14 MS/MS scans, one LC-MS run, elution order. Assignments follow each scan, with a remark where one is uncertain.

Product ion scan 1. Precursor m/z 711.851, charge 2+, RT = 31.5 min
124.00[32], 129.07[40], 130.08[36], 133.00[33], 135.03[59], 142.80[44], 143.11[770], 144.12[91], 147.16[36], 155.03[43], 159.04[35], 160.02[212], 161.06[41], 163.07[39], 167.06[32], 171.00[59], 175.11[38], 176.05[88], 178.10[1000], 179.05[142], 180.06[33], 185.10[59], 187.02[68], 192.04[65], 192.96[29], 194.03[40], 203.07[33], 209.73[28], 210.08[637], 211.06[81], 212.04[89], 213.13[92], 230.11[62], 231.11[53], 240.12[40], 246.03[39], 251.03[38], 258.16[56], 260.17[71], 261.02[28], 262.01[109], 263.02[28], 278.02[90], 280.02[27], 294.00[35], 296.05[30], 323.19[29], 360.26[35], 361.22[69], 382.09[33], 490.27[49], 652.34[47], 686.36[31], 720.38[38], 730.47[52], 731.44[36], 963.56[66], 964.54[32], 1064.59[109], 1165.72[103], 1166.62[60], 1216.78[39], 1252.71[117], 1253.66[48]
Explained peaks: none
Possible peptides: unidentified

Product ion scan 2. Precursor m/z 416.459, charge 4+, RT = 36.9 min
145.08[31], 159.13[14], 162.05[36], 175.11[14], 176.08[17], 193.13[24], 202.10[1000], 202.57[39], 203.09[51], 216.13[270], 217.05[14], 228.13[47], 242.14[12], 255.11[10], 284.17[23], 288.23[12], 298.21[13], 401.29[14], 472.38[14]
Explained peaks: none
Possible peptides: none found

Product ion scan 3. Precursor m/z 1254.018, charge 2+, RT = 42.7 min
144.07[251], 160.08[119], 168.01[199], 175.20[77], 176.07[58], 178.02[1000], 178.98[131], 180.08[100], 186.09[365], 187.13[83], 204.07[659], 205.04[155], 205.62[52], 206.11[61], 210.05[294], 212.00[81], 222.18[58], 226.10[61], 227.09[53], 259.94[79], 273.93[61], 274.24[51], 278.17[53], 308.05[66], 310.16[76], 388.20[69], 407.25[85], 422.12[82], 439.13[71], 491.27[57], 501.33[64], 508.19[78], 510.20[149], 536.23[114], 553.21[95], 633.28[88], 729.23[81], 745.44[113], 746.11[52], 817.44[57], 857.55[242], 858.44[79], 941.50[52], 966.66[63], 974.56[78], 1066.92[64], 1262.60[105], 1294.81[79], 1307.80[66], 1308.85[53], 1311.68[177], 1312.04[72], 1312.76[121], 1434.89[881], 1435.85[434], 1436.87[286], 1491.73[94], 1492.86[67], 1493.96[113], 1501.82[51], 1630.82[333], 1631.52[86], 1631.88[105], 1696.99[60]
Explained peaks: y1 +R = 175.20, y10 = 1262.60, y14 = 1630.82, b2 +[+43.0058]-HE = 310.16, b3 +E = 439.13, b4 +N = 553.21, b16(2+) = 941.50, b4-NH3 = 536.23, b5-NH3 = 633.28, b6-H2O = 745.44
Possible peptides:
1. [+43.0058]-HEENPINPGVDQC[+57.0215]C[+57.0215]TSSYSNR 35%

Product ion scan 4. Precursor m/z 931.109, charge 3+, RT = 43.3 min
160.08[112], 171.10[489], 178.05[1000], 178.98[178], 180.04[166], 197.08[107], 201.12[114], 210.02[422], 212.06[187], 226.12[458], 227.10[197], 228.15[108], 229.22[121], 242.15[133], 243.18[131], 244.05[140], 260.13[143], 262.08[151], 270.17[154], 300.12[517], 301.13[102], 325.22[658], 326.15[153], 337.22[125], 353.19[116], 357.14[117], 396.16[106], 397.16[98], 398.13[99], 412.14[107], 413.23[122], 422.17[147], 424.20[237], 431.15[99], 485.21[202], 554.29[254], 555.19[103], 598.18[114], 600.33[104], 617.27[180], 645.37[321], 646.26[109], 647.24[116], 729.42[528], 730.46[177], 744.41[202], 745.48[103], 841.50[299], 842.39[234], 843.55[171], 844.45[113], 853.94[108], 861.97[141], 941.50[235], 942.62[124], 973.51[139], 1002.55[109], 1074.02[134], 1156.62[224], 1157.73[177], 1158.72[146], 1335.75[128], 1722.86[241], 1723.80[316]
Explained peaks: y2 +SR = 262.08, y3 +C[+57.0215] = 422.17, y6 +GHL = 729.42, y7 +D = 844.45, y8 +P = 941.50, y10 +SQ = 1156.62, b2 +VA = 171.10, b3 +E = 300.12, b4 +L = 413.23, b15 = 1722.86, b15(2+) = 861.97, y6 M+1 = 730.46, y8 M+1 = 942.62, y10 M+1 = 1157.73, b15 M+1 = 1723.80
Possible peptides:
1. VAELQPQVVPQM[+57.0215]EESQPDGHLC[+57.0215]SR 15%
2. VAELQPQVVPQMEE[+57.0215]SQPDGHLC[+57.0215]SR 10%
3. VAELQPQVVPQME[+57.0215]ESQPDGHLC[+57.0215]SR 10%
These differ only in where the modification sits.

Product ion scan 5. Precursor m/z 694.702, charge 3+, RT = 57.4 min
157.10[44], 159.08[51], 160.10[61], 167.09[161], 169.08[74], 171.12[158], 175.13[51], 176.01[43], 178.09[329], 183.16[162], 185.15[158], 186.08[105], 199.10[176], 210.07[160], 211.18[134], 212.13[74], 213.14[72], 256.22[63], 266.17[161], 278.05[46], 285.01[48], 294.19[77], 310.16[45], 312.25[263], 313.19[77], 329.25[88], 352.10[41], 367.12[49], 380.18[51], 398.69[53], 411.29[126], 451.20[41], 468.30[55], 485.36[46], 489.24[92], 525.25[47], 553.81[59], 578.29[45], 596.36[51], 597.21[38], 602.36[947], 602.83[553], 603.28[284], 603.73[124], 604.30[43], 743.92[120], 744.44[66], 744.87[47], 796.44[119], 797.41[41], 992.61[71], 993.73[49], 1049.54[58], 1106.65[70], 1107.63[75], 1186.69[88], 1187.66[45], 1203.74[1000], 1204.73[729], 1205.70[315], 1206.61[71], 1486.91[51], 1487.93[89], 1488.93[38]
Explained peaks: y1 +R = 175.13, y3 +PG = 329.25, y4 +C[+57.0215] = 489.24, y5 +L = 602.36, y6 +H[+57.0215] = 796.44, y6(2+) = 398.69, y8 +PV = 992.61, y9 +G = 1049.54, y9(2+) = 525.25, y10 +G = 1106.65, y10(2+) = 553.81, y11 +P = 1203.74, y14 +PSV = 1486.91, y14(2+) = 743.92, b2 +TP = 199.10, b3 +I = 312.25, b4 +V = 411.29, b5 +G = 468.30, b6 +Q = 596.36, y1-H2O = 157.10, y11-NH3 = 1186.69, b3-H2O = 294.19, b6-H2O = 578.29, a2 = 171.12, y8 M+1 = 993.73, y11 M+1 = 1204.73
Possible peptides:
1. TPIVGQPSVPGGPVH[+57.0215]LC[+57.0215]PGR 70%

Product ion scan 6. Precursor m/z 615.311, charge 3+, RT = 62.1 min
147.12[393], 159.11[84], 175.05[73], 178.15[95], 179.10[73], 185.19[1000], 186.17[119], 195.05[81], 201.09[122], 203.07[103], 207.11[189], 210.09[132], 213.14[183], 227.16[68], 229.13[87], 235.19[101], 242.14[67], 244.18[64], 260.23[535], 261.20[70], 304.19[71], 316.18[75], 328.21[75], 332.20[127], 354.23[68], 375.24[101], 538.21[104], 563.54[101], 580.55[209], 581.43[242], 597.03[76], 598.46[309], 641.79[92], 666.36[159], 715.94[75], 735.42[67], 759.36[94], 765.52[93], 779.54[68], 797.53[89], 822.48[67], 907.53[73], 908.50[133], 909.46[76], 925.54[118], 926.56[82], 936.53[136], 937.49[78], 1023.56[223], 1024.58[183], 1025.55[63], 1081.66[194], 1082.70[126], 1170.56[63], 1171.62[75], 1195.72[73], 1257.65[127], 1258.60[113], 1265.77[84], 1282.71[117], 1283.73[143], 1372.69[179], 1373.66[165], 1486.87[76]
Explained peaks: y1 +K = 147.12, y2 +L = 260.23, y3 +D = 375.24, y6 +H[+57.0215]LD = 797.53, y7 +Q = 925.54, y9 +GV = 1081.66, y10 +N = 1195.72, y10(2+) = 598.46, y11 +S = 1282.71, y11(2+) = 641.79, y13(2+) +SF = 759.36, b2 +VL = 213.14, b3 +D = 328.21, y2-H2O = 242.14, y6-H2O = 779.54, y7-H2O = 907.53, y7-NH3 = 908.50, a2 = 185.19, y7-NH3 M+1 = 909.46, y7 M+1 = 926.56, y9 M+1 = 1082.70
Possible peptides:
1. VLDSFSNGVQH[+57.0215]LDDLK 60%
2. VLDSFSNGVQHLD[+57.0215]DLK 15%
These differ only in where the modification sits.

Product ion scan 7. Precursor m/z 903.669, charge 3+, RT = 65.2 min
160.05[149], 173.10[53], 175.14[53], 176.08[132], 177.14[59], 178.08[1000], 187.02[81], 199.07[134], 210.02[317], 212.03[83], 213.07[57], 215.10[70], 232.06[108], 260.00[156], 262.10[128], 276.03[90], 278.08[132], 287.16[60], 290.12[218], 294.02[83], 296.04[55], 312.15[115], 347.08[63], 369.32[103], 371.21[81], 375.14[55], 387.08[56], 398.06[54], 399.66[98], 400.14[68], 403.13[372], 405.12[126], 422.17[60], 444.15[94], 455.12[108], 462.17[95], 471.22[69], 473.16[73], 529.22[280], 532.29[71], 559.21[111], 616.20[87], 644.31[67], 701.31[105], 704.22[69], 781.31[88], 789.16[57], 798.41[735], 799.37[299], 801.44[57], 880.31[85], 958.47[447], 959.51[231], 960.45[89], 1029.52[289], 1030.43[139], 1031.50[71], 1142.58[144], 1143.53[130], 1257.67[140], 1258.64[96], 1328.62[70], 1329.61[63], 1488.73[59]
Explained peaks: y1 +R = 175.14, y3 +HG = 369.32, y4 +C[+57.0215] = 529.22, y5 +D = 644.31, y6 +G = 701.31, y7 +P = 798.41, y7(2+) = 399.66, y8 +C[+57.0215] = 958.47, y9 +A = 1029.52, y10 +L = 1142.58, y11 +D = 1257.67, y12 +A = 1328.62, y13 +C[+57.0215] = 1488.73, b3 +C[+39.9949]VC[+57.0215] = 403.13, b4 +E = 532.29, b6 +DG = 704.22, a3 = 375.14, y7 M+1 = 799.37, y8 M+1 = 959.51, y9 M+1 = 1030.43, y10 M+1 = 1143.53, y11 M+1 = 1258.64, y12 M+1 = 1329.61
Possible peptides:
1. C[+39.9949]VC[+57.0215]EDGFTGPDC[+57.0215]ADLAC[+57.0215]PGDC[+57.0215]HGR 75%

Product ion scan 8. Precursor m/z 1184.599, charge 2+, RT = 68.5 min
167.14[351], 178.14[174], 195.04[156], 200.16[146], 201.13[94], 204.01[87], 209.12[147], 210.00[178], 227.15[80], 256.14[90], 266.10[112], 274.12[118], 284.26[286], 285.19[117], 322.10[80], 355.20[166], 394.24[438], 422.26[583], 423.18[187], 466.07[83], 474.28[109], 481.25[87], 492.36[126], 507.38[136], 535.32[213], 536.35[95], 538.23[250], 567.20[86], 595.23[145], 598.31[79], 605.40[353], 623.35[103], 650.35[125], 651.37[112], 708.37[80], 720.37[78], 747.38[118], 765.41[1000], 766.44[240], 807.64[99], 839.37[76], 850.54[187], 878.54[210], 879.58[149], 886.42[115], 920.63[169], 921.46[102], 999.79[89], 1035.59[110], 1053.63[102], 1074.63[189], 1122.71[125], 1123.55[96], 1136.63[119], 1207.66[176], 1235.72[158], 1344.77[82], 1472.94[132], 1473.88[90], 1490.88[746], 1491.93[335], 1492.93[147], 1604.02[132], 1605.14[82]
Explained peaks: y2 +HK = 284.26, y3 +A = 355.20, y4 +H = 492.36, y5 +L = 605.40, y6 +D = 720.37, y8 +LS = 920.63, y9 +D = 1035.59, y10 +S = 1122.71, y11 +L = 1235.72, y14 +PGT = 1490.88, y15 +L = 1604.02, b3 +[+57.0215]-AVG = 285.19, b4 +H = 422.26, b5 +L = 535.32, b6 +D = 650.35, b7 +D = 765.41, b8 +L = 878.54, y4-H2O = 474.28, b7-H2O = 747.38, a2 = 200.16, a4 = 394.24, a5 = 507.38, a8 = 850.54, b4 M+1 = 423.18, b5 M+1 = 536.35, b7 M+1 = 766.44, b8 M+1 = 879.58, y8 M+1 = 921.46, y10 M+1 = 1123.55, y14 M+1 = 1491.93, y15 M+1 = 1605.14
Possible peptides:
1. [+57.0215]-AVGHLDDLPGTLSDLSDLHAHK 70%

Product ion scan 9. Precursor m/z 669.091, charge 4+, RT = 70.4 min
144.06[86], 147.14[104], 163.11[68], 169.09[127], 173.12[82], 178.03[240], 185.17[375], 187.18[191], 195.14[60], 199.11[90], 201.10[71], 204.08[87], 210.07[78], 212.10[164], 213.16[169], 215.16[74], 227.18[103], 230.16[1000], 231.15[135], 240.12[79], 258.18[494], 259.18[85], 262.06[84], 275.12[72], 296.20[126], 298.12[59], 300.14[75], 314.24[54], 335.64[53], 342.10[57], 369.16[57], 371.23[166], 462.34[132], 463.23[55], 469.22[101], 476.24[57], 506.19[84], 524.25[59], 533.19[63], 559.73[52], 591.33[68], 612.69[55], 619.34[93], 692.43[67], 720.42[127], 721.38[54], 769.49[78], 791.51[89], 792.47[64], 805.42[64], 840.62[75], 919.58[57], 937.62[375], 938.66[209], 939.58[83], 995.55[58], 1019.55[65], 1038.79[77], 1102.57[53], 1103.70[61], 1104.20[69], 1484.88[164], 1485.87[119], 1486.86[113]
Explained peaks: none
Possible peptides: unidentified

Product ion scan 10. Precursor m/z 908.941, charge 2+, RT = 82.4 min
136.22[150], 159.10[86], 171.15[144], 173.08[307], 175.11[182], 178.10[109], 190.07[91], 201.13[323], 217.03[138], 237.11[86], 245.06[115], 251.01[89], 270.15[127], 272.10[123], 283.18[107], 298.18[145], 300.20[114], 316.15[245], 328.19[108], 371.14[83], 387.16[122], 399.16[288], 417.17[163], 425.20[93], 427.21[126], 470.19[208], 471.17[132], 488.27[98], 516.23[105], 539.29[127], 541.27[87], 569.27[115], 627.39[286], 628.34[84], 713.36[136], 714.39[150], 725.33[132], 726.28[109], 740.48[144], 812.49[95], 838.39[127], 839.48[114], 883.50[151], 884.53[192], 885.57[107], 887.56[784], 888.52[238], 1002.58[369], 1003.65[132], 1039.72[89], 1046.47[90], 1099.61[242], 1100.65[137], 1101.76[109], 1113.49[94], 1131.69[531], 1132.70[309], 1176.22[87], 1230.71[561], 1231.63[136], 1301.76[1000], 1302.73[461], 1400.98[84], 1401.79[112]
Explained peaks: y1 +R = 175.11, y6 = 627.39, y7 +L = 740.48, y8 +F = 887.56, y9 +D = 1002.58, y10 +E = 1131.69, y11 +V = 1230.71, y12 +A = 1301.76, b2 +AE = 201.13, b3 +D = 316.15, b4 +T = 417.17, b5 +V = 516.23, b3-H2O = 298.18, b4-H2O = 399.16, b6-H2O = 569.27, a2 = 173.08, a5 = 488.27, y6 M+1 = 628.34, y8 M+1 = 888.52, y9 M+1 = 1003.65, y10 M+1 = 1132.70, y11 M+1 = 1231.63, y12 M+1 = 1302.73
Possible peptides:
1. AEDTVAVEDFLGQN[-17.0265]GLR 60%

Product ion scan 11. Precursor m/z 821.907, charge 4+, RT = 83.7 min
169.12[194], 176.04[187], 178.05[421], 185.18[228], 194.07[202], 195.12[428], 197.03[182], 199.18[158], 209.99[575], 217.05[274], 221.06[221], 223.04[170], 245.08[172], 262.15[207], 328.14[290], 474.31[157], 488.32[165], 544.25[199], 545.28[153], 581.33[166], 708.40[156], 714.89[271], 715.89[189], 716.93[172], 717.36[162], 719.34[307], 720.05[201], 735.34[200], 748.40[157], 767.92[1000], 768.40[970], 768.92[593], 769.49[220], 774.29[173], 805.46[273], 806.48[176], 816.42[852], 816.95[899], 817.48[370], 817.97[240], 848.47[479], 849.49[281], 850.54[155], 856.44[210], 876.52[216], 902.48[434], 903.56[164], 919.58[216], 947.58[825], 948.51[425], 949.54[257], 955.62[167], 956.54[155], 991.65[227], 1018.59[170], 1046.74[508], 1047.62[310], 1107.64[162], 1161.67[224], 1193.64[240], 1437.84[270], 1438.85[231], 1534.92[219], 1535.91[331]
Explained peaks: y3 +FH[+57.0215]K = 488.32, y5 +FI = 748.40, y7 +DK = 991.65, y9 +SD = 1193.64, y11 +PF = 1437.84, y12 +P = 1534.92, y12(2+) = 767.92, y13(2+) +P = 816.42, b6 = 735.34, b7 +L = 848.47, b8(2+) +V = 474.31, b10 +VD = 1161.67, b10(2+) = 581.33, b18(2+) = 1046.74, b4-NH3 = 544.25, b6-H2O = 717.36, a8 = 919.58, a9 = 1018.59, b8 or y15(2+) = 947.58, b7 M+1 = 849.49, y11 M+1 = 1438.85
Possible peptides:
1. RPC[+57.0215]FSSLVVDETYVPPPFSDDKFIFH[+57.0215]K 70%

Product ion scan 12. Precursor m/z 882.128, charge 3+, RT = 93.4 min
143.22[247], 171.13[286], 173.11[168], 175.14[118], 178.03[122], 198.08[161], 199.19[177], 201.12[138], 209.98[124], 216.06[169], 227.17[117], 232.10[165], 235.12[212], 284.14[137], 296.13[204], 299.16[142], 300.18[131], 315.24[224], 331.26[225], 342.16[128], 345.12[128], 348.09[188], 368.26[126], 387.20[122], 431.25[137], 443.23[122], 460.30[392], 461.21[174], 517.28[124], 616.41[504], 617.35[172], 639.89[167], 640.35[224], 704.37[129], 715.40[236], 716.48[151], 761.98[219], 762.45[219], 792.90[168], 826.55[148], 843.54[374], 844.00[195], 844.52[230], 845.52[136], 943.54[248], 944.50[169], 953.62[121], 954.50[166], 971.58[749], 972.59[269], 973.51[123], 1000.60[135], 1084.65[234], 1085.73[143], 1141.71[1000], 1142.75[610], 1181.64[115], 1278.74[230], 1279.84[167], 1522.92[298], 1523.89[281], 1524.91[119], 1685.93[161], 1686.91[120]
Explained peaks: y1 +R = 175.14, y2 +G = 232.10, y3 +V = 331.26, y4 +E = 460.30, y6 +GV = 616.41, y7 +V = 715.40, y8 +Q = 843.54, y9 +Q = 971.58, y10 +I = 1084.65, y11 +G = 1141.71, y12 +H = 1278.74, y12(2+) = 640.35, y13(2+) +E = 704.37, y14 +N[+0.9840] = 1522.92, y14(2+) = 761.98, y15 +Y = 1685.93, y17(2+) +SI = 943.54, b2 +GI = 171.13, b3 +Q = 299.16, y4-NH3 = 443.23, y8-NH3 = 826.55, y9-H2O = 953.62, y9-NH3 = 954.50, b4-H2O = 368.26, a2 = 143.22, y6 M+1 = 617.35, y9 M+1 = 972.59, y10 M+1 = 1085.73, y11 M+1 = 1142.75, y12 M+1 = 1279.84, y14 M+1 = 1523.89, y15 M+1 = 1686.91
Possible peptides:
1. GIQSFLLSIYN[+0.9840]EHGIQQVGVEVGR 90%

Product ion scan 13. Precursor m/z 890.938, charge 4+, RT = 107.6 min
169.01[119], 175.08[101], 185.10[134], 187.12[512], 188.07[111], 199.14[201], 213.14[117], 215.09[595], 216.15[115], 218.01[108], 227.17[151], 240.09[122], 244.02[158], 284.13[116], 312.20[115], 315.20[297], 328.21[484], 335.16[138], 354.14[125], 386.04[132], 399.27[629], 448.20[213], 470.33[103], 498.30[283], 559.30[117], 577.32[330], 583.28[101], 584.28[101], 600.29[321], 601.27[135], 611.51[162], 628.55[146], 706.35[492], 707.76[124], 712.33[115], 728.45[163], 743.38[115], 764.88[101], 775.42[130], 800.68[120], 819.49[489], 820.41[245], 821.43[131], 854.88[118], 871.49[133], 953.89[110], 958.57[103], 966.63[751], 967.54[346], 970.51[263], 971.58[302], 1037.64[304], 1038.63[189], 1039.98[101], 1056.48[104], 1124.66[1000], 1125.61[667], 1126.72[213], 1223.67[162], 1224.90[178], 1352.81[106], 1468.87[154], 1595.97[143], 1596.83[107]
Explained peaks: y1 +R = 175.08, y2 +C[+57.0215] = 335.16, y3 +I = 448.20, y4 +E = 577.32, y5 +E = 706.35, y6 +L = 819.49, y7 +F = 966.63, y8 +A = 1037.64, y9 +S = 1124.66, y10 +V = 1223.67, y14(2+) = 854.88, b2 +DV = 215.09, b3 +L = 328.21, b4 +A = 399.27, b5 +V = 498.30, b6 +I = 611.51, y4-H2O = 559.30, a2 = 187.12, a5 = 470.33, y6 M+1 = 820.41, y7 M+1 = 967.54, y8 M+1 = 1038.63, y9 M+1 = 1125.61
Possible peptides:
1. DVLAVIEKPTGSEQPAGC[+57.0215]LEN[+0.9840]QVSAFLEEIC[+57.0215]R 40%
2. DVLAVIEKPTGSEQPAGC[+57.0215]LENQ[+0.9840]VSAFLEEIC[+57.0215]R 30%
3. DVLAVIEKPTGSEQ[+0.9840]PAGC[+57.0215]LENQVSAFLEEIC[+57.0215]R 20%
These differ only in where the modification sits.

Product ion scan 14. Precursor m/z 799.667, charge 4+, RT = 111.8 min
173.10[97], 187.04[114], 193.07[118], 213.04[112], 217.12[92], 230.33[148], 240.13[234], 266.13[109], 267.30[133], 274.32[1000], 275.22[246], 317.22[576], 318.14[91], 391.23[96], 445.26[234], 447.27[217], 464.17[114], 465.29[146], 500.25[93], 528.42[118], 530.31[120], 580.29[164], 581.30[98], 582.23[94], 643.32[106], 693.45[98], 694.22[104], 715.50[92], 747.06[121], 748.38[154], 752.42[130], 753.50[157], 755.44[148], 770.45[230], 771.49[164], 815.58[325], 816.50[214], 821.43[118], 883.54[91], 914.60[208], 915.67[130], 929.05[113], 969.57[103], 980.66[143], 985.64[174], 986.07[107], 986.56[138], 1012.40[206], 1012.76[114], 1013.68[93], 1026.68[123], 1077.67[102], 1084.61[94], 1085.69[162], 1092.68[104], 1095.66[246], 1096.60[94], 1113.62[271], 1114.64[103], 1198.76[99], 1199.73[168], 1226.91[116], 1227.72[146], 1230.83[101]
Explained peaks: none
Possible peptides: no confident match

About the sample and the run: The digestion used trypsin. Acquired with HCD fragmentation. Fragment tolerance: 0.5 m/z.